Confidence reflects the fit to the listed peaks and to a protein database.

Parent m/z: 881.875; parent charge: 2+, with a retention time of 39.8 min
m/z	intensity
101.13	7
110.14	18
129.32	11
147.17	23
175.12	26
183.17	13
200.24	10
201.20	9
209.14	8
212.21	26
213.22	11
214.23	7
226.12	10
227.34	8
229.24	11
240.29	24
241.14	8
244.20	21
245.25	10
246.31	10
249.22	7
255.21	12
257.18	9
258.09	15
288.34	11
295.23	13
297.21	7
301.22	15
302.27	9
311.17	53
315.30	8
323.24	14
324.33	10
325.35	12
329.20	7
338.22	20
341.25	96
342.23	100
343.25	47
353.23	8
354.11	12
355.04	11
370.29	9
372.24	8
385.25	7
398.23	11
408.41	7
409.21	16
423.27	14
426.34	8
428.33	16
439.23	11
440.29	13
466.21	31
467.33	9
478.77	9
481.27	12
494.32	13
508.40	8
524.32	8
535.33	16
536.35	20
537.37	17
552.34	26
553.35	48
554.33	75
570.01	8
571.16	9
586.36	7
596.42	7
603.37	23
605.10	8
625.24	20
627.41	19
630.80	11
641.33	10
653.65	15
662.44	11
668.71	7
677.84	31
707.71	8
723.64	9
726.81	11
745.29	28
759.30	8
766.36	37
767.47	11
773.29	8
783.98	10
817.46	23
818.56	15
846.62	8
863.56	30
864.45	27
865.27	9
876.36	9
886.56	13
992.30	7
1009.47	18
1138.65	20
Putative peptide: (-17.03)-QAQENAEQDYHQYR (very high)
Modified residues: cyclisation to pyroglutamate on the N-terminus
Molecular formula: C74H103N23O28
Bond coverage: 11 of 13
Observed mass: 1761.735 Da
Interpreted peaks: b5 at 554.33; b3 at 311.17; y5 at 766.36; y3 at 466.21; y1 at 175.12; y4 at 603.37; y8 at 1138.65; b6 at 625.24; y2 at 338.22; y7 at 1009.47; imm(H) at 110.14; b4-NH3 at 423.27; b4 at 440.29; b2 at 183.17; y5 13C at 767.47; y11(2+) at 726.81; y10(2+) at 662.44; y3 13C at 467.33; y8(2+) at 570.01; y4-NH3 at 586.36; y9-H2O(2+) at 596.42

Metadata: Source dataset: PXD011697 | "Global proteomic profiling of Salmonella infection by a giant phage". Derived from Salmonella phage SPN3US. Sample conditions: material: cells; medium: M9CA medium with glucose. The digesting enzyme was trypsin. Which instrument? Orbitrap Fusion Lumos. Fragment tolerance: 0.5 m/z.